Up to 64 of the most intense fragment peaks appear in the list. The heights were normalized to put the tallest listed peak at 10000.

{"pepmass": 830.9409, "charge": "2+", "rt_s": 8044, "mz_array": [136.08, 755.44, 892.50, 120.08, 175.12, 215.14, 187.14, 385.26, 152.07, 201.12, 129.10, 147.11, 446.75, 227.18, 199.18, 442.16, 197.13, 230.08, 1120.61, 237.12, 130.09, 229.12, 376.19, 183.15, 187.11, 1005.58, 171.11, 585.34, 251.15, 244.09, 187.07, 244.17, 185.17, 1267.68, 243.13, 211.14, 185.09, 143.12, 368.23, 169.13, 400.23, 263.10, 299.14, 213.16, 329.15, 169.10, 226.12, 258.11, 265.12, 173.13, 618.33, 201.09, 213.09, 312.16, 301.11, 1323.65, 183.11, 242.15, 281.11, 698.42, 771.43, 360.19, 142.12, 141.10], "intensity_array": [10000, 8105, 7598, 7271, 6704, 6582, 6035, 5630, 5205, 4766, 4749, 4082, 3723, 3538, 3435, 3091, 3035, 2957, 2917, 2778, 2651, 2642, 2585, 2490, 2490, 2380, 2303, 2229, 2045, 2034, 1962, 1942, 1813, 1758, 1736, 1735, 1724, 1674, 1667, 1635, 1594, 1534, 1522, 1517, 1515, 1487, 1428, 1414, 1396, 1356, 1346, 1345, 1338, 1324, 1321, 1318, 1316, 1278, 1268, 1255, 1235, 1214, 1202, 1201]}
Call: unidentified
Neutral mass: 1659.867 Da

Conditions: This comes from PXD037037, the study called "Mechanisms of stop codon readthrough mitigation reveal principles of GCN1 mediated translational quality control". Species listed for the study: Caenorhabditis elegans and Homo sapiens. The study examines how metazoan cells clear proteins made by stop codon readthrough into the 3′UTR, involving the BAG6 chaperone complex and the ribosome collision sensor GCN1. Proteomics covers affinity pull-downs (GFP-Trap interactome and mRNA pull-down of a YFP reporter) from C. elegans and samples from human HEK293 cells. The protein sample was treated with trypsin for digestion. Peptides were fragmented with HCD and the spectra were recorded on Q Exactive HF.